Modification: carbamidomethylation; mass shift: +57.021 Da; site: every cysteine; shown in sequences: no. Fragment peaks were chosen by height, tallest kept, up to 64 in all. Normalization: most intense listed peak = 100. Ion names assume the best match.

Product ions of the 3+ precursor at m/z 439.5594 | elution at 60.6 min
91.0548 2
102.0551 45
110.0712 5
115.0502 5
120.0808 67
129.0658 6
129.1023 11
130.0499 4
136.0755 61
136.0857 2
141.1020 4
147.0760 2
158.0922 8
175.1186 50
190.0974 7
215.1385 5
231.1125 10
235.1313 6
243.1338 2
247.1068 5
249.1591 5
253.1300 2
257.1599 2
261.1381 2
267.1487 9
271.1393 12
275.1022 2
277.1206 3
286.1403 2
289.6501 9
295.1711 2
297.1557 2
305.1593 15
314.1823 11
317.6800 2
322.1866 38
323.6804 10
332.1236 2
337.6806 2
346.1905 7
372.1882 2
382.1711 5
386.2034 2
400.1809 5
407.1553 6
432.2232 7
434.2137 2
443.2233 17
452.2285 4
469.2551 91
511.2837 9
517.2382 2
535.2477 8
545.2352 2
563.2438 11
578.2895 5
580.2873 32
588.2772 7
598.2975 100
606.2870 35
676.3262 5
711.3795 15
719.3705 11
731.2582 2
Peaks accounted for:
ion	m/z
y1	175.12
y2	322.19
y3	469.26
y3++	235.13
y4	598.30
y5	711.38
b2	314.18
b3	443.22
b4	606.29
b5	719.37
y1-NH3	158.09
y2-NH3	305.16
y3-NH3	452.23
y4-H2O	580.29
b2-NH3	297.16
b4-H2O	588.28
a4	578.29
int. LE-CO	215.14
int. LE	243.13
int. K(+114.04)E	372.19
int. K(+114.04)EY-H2O	517.24
int. K(+114.04)EY	535.25
immonium E	102.06
immonium F	120.08
immonium Y	136.08
Assignment: AK(+114.04)EYLEFFR
Assignment confidence: 99%
Other contenders: nothing close
Molecular formula: C62H89N15O17
Monoisotopic mass: 1315.6561 Da
Precursor error: +0.2 ppm
Bonds covered: 7 of 8
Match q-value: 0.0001
From protein: Zinc finger and BTB domain-containing protein 7A (Zbtb7a, O88939)
Position in protein: 157-165
Species: Mus musculus
Measured neutral mass: 1315.656 Da

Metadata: Species of origin: Mus musculus. Experimental condition: material: macrophages; treatment: vehicle (PBS); extract: K-ε-GG ubiquitin remnant peptide enrichment. The protease here was trypsin. Spectra were acquired by HCD fragmentation; the instrument was Q Exactive.